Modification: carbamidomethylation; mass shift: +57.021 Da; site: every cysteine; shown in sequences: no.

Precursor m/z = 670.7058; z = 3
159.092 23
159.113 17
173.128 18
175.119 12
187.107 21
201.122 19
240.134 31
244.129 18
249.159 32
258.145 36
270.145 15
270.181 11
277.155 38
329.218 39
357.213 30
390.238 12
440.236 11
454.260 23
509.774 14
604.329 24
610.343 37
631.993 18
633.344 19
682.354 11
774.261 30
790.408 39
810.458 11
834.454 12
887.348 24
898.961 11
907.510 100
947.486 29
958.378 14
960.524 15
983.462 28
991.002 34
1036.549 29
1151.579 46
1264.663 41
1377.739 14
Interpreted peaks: 173.128 a2+, 175.119 y1+, 201.122 b2+, 240.134 b3-H2O+, 244.129 internal SGV, 249.159 internal LY-CO, 258.145 b3+, 270.181 internal GVL, 277.155 internal LY, 329.218 a4+, 357.213 b4+, 390.238 internal LYI, 440.236 y3+, 454.260 y8++, 509.774 y9-H2O++, 610.343 y5+, 810.458 y7+, 907.510 y8+, 1036.549 y9+, 1151.579 y10+, 1264.663 y11+, 1377.739 y12+
Best hit: LSGVLYILDEPSIGLHQR, probability 99%
Calculated mass: 2009.0946 Da
Precursor error: +0.5 ppm
Explained intensity: 62%
Cleavages seen: 12 of 17
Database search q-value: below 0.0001
Protein match: UvrABC system protein A (uvrA, A0ABM5M1K5)
Location: 505-522
Precursor neutral mass: 2009.096 Da

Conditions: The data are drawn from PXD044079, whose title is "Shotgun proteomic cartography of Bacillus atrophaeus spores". The biological source of the sample is Bacillus atrophaeus ATCC 9372. Spore proteins briefly migrated on SDS-PAGE, excised as a single band, trypsin digested, and analysed by LC-MS/MS on a Q Exactive HF. Recorded for this sample: strain: ATCC 9372; material: spores; extract: SDS-PAGE single band, trypsin digest. The protease used was trypsin. The mass spectrometer used for acquisition was Q Exactive HF.